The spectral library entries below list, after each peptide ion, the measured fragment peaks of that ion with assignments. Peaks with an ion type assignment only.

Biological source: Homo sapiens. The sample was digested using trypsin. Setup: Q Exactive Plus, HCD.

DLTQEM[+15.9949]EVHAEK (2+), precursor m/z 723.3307
101.071 (23) = imm. Q
102.055 (8) = imm. E
110.071 (10) = imm. H
129.102 (43) = y1-H2O
130.086 (20) = y1-NH3
147.113 (34) = y1
201.123 (100) = a2
229.118 (47) = b2
258.144 (16) = y2-H2O
276.155 (12) = y2
312.154 (15) = b3-H2O
329.183 (7) = y3-H2O
330.165 (12) = b3
347.192 (29) = y3
359.158 (7) = internal-TQE
437.214 (6) = internal-EVHA
440.214 (7) = b4-H2O
484.252 (39) = y4
549.748 (8) = y9-H2O^2
550.245 (13) = b9^2
600.274 (6) = y10-H2O^2
609.276 (13) = y10^2
712.360 (13) = y6
714.318 (9) = parent-H2O^2
795.400 (17) = y7-CH4SO
859.397 (17) = y7
924.441 (25) = y8-CH4SO
970.430 (9) = y8-H2O
988.442 (31) = y8
1035.477 (12) = b9-CH4SO
1052.495 (7) = y9-CH4SO
1071.470 (7) = a9
1099.482 (10) = b9
1116.511 (9) = y9
1153.551 (11) = y10-CH4SO
1217.553 (8) = y10
Chance of being right: 0.99

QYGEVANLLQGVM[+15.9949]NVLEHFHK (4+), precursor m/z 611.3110
101.071 (31) = a1
110.071 (54) = imm. H
120.081 (60) = imm. F
129.102 (81) = y1-H2O
136.076 (35) = imm. Y
147.112 (46) = y1
157.097 (20) = internal-GV
171.113 (22) = internal-VA
186.087 (39) = internal-AN
187.071 (53) = internal-GE
200.139 (24) = internal-NL-CO
228.135 (23) = internal-NL
242.150 (34) = internal-LQ
266.161 (30) = y2-H2O
275.101 (20) = b2-NH3
284.172 (33) = y2
286.140 (39) = internal-GEV
299.170 (23) = internal-ANL
431.237 (46) = y3
461.159 (25) = b4-NH3
478.190 (24) = b4
559.250 (48) = b5-H2O
568.299 (45) = y4
577.260 (27) = b5
630.281 (26) = b6-H2O
631.836 (25) = y11-CH4SO^2
648.293 (27) = b6
663.831 (37) = y11^2
718.850 (63) = y12-H2O^2
719.351 (100) = y12-NH3^2
744.328 (52) = b7-H2O
745.315 (52) = b7-NH3
762.339 (73) = b7
810.422 (72) = y6
857.417 (26) = b8-H2O
858.401 (43) = b8-NH3
909.487 (22) = y7
Chance of being right: 0.99

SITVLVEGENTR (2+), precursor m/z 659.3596
102.055 (22) = imm. E
112.087 (9) = imm. R-NH3
158.092 (11) = y1-NH3
173.128 (100) = a2
175.119 (81) = y1
183.113 (14) = b2-H2O
201.123 (68) = b2
284.160 (53) = b3-H2O
296.197 (11) = internal-ITV-H2O
302.171 (29) = b3
314.207 (14) = internal-ITV
383.229 (38) = b4-H2O
390.208 (9) = y3
401.237 (11) = b4
496.314 (10) = b5-H2O
576.271 (52) = y5
705.313 (54) = y6
804.384 (94) = y7
917.468 (84) = y8
1016.547 (25) = y9
1117.577 (32) = y10
Chance of being right: 0.90

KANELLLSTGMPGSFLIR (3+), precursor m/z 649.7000
102.055 (7) = imm. E
104.053 (20) = imm. M
120.081 (96) = imm. F
127.086 (4) = internal-PG-CO
155.081 (8) = internal-PG
158.092 (3) = y1-NH3
173.128 (23) = internal-LS-CO
175.119 (25) = y1
183.113 (4) = b2-NH3
199.180 (13) = internal-LL-CO
201.123 (16) = internal-LS
207.112 (10) = internal-SF-CO
217.098 (3) = internal-SF-H2O
227.175 (7) = internal-LL
233.164 (6) = internal-FL-CO
235.108 (8) = internal-SF
242.113 (4) = internal-PGS
261.158 (10) = internal-FL
288.204 (4) = y2
386.228 (3) = y7-H2O^2
395.234 (32) = y7^2
401.287 (4) = y3
502.266 (4) = internal-PGSFL
548.355 (5) = y4
556.313 (8) = b5
635.391 (11) = y5
669.394 (23) = b6
692.410 (24) = y6
772.434 (4) = y7-NH3
782.480 (10) = b7
789.461 (100) = y7
920.492 (5) = y8
977.522 (7) = y9
1027.575 (11) = b10
Chance of being right: 0.99

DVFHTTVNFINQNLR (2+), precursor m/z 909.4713
101.071 (4) = imm. Q
110.071 (100) = imm. H
120.081 (41) = imm. F
175.119 (19) = y1
187.107 (14) = a2
201.123 (4) = internal-TV
215.102 (16) = b2
221.104 (6) = internal-HT-H2O
228.134 (4) = internal-IN
233.165 (3) = internal-FI-CO
239.113 (18) = internal-HT
243.109 (3) = internal-NQ
257.140 (12) = internal-FH-CO
261.159 (3) = internal-FI
285.134 (29) = internal-FH
288.203 (3) = y2
368.169 (4) = internal-FHT-H2O
386.181 (7) = internal-FHT
402.247 (4) = y3
471.235 (21) = a4
499.229 (24) = b4
530.304 (5) = y4
572.282 (5) = a5
582.266 (6) = b5-H2O
600.277 (17) = b5
627.321 (5) = y5-NH3
644.346 (18) = y5
683.313 (13) = b6-H2O
701.326 (6) = b6
719.879 (23) = y12-H2O^2
728.886 (13) = y12^2
757.433 (15) = y6
782.381 (8) = b7-H2O
793.409 (6) = y13-H2O^2
793.914 (7) = y13-NH3^2
802.416 (3) = y13^2
843.447 (3) = y14-NH3^2
900.465 (12) = parent-H2O^2
900.961 (15) = parent-NH3^2
904.499 (15) = y7
914.433 (5) = b8
1001.510 (4) = y8-NH3
1018.542 (43) = y8
1061.507 (4) = b9
1117.610 (28) = y9
1200.645 (4) = y10-H2O
1218.656 (52) = y10
1301.696 (8) = y11-H2O
1319.706 (64) = y11
1456.761 (11) = y12
Chance of being right: 0.99